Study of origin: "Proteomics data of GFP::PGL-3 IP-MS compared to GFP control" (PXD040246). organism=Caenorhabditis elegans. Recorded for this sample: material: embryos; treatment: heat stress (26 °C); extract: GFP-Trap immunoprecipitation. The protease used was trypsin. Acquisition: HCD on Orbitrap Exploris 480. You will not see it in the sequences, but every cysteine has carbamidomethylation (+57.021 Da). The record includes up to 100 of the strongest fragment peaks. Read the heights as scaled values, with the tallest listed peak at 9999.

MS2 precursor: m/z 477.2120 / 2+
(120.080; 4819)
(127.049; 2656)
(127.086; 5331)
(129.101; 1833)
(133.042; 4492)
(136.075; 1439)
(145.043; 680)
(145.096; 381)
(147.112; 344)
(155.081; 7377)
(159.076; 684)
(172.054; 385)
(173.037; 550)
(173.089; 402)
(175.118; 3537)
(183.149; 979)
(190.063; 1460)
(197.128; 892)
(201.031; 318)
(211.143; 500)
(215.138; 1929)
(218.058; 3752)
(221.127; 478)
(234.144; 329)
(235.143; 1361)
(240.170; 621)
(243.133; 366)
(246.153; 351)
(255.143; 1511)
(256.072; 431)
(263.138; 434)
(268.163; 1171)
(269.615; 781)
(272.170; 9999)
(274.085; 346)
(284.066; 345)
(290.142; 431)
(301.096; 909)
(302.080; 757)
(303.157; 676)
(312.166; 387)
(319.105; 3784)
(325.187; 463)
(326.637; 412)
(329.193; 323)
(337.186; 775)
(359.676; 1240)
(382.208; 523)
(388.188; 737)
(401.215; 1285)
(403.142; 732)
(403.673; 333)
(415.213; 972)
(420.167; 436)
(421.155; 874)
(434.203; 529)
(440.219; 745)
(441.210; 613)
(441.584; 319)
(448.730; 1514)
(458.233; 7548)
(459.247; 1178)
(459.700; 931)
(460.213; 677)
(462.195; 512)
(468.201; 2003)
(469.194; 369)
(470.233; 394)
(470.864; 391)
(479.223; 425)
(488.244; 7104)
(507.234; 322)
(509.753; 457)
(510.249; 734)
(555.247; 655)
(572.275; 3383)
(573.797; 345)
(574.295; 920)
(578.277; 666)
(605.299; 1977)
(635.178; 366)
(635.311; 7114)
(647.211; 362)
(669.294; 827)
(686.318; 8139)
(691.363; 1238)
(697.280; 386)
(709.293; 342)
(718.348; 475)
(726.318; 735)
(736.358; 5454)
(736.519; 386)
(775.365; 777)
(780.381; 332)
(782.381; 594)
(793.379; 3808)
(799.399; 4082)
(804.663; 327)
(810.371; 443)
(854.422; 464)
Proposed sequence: CGTFSEPR, 0.99
Modifications: only the fixed ones | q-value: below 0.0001 | Precursor neutral mass: 952.409 Da | Residues whose order the peaks leave open: none
Ions assigned: y1 = 175.12, y2 = 272.17, y3 = 401.22, y4 = 488.24, y5 = 635.31, y6 = 736.36, y7 = 793.38, b2 = 218.06, b3 = 319.11, y2-NH3 = 255.14, y4-H2O = 470.23, y6-H2O = 718.35, y6-H2O++ = 359.68, y7-H2O = 775.37, y7-H2O++ = 388.19, b3-H2O = 301.10, a1 = 133.04, a2 = 190.06, precursor-H2O++ = 468.20, GT internal = 159.08, imm F = 120.08